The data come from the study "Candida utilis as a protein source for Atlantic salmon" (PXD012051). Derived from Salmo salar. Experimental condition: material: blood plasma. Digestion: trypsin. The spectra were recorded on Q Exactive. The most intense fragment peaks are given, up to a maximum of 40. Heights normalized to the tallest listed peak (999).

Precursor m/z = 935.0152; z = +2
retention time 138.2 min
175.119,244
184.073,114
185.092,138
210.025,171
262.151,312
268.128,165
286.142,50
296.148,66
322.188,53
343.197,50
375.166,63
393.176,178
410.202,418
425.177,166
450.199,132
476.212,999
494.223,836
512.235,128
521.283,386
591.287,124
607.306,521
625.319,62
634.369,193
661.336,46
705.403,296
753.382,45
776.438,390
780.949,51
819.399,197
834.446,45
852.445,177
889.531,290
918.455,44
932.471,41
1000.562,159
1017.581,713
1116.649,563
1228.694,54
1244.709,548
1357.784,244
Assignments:
175.119 → y1 +R
322.188 → y2 +F
521.283 → y4 +QA
634.369 → y5 +I
705.403 → y6 +A
776.438 → y7 +A
889.531 → y8 +L
1017.581 → y9 +Q
1116.649 → y10 +V
1244.709 → y11 +Q
1357.784 → y12 +L
512.235 → b5
625.319 → b6 +L
753.382 → b7 +Q
852.445 → b8 +V
1000.562 → y9-NH3
393.176 → b4-H2O
494.223 → b5-H2O
607.306 → b6-H2O
343.197 → int TLQ
Best hit: (-17.03)-QPTTTLQVQLAAIQAFR
Confidence: near certain
Not ruled out: none close
Mods: cyclisation to pyroglutamate on the N-terminus | Mass error: +0.1 ppm | Intensity explained: 64% | Measured neutral mass: 1868.016 Da | Order taken from the database: Q1-T5, Q14-A15